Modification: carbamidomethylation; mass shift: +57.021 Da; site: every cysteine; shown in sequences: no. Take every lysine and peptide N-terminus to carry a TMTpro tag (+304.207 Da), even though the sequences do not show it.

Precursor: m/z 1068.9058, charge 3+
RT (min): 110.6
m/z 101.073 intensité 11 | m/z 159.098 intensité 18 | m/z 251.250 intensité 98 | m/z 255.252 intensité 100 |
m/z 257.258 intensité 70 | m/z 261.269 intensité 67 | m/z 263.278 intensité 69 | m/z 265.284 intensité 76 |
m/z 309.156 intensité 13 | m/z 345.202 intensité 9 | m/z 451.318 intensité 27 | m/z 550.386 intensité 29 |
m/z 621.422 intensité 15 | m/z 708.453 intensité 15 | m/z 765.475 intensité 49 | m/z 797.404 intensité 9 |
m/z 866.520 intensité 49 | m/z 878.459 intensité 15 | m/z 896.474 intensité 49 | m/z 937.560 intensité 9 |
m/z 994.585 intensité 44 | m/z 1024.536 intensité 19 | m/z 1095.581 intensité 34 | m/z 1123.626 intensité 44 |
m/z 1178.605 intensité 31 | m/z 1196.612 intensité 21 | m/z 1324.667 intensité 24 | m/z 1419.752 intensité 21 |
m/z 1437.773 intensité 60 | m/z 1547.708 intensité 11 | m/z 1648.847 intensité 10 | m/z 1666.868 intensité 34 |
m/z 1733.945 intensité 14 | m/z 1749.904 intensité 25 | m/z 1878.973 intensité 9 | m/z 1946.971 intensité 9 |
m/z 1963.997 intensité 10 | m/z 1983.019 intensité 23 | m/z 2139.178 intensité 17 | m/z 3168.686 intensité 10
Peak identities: [(451.318, "y_1"), (550.386, "y_2"), (621.422, "y_3"), (708.453, "y_4"), (765.475, "y_5"), (797.404, "b_5"), (866.520, "y_6"), (878.459, "b_6-H2O"), (896.474, "b_6"), (937.560, "y_7"), (994.585, "y_8"), (1024.536, "b_7"), (1095.581, "b_8"), (1123.626, "y_9"), (1178.605, "b_9-H2O"), (1196.612, "b_9"), (1324.667, "b_10"), (1419.752, "b_11-H2O"), (1437.773, "b_11"), (1648.847, "b_13-H2O"), (1666.868, "b_13"), (1749.904, "b_14-H2O"), (1983.019, "b_16")]
Sequences that fit:
1) NGFSSVQATQLQTTQSVEGATGSAVK | 99%
Modified residues: only the fixed ones
Calculated mass: 3203.6919 Da
Mass error: +1.1 ppm
Bonds covered: 18 of 25
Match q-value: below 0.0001
From protein: Ubiquitin-associated protein 2-like isoform X29 (Ubap2l, A0A9J7JBD5)
Species: Cricetulus griseus
Residues the ladder does not order: N1-S5, Q12-T13, T14-S16

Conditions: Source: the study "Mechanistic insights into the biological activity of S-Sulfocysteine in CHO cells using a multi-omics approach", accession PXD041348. Biological source: Cricetulus griseus. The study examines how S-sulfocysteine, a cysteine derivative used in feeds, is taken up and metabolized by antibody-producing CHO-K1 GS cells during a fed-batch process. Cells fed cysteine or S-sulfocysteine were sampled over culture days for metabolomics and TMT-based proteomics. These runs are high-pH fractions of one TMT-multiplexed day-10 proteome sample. Conditions of this sample: run type: fraction series; strain: CHO-K1 GS; material: cells; extract: tryptic peptides, high pH reversed-phase fraction; fraction: fraction 3. The peptides result from digestion with trypsin. The spectra were recorded on timsTOF Pro.